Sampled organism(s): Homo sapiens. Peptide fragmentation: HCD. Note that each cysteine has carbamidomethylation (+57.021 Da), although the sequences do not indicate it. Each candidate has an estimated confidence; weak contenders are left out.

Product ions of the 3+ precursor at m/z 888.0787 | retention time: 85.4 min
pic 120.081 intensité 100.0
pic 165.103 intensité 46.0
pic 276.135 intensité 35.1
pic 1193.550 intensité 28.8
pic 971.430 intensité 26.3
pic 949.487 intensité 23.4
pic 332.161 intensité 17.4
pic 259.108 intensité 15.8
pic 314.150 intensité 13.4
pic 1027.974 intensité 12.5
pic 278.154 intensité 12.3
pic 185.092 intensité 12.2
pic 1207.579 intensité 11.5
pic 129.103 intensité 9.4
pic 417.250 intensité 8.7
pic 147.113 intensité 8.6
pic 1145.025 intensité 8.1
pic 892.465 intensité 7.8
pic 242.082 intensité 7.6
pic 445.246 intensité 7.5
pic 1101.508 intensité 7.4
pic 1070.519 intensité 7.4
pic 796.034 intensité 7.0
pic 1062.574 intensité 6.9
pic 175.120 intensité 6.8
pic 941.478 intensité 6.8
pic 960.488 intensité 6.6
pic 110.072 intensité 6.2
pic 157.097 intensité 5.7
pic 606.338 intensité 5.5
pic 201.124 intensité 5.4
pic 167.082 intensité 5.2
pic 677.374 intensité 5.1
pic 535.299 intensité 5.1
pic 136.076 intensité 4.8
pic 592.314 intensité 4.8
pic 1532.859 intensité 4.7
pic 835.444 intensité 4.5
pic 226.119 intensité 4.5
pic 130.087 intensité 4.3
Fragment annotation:
y(1) 147.113
y(2) 278.154
y(5) 592.314
y(8) 941.478
y(9) 1070.519
y(10) 1207.579
y(17)²⁺ 971.430
y(18)²⁺ 1027.974
y(19)²⁺ 1101.508
y(20)²⁺ 1145.025
y(21)²⁺ 1193.550
y(21)³⁺ 796.034
b(2) 276.135
y(1)-H2O 129.103
y(1)-NH3 130.087
b(2)-NH3 259.108
int PS-CO 157.097
int PS-H2O 167.082
int PS 185.092
int SI 201.124
int QP 226.119
int PSF-H2O 314.150
int PSF 332.161
int PSFL 445.246
H immonium 110.072
F immonium 120.081
Peptide call: FQPSFLGMESCGIHETTFNSIMK as its M+1 isotope
Confidence: fairly confident, 90%
Modified residues: only the fixed ones
Calculated mass: 2660.2073 Da
Share of listed intensity explained: 73%
Measured neutral mass: 2661.214 Da (M+1 peak)